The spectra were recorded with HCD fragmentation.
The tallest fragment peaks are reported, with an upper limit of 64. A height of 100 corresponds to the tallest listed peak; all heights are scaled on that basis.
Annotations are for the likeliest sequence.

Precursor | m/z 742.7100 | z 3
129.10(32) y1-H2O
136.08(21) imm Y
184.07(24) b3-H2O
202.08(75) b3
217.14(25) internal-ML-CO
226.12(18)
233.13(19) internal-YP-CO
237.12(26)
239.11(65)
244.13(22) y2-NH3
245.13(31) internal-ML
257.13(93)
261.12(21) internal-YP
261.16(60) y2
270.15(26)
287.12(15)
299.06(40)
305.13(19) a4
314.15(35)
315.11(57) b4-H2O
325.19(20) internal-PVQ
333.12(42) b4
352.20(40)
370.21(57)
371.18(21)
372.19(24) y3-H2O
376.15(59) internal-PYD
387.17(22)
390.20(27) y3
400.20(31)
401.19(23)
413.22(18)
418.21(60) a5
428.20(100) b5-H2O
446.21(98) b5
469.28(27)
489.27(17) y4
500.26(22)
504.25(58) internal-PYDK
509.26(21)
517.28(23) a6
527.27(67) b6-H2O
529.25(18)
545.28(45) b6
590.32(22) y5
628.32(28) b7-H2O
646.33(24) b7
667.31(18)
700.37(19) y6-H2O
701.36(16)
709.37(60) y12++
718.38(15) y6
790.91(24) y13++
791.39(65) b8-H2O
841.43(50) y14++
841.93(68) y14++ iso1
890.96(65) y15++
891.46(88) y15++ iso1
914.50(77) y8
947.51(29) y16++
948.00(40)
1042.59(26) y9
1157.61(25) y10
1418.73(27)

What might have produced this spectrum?
GGSMLVTYPYDKPVQTVENK - very high, 99%

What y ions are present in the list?
y2, y3, y4, y5, y6, y8, y9, y10, y12, y13, y14, y15 and y16.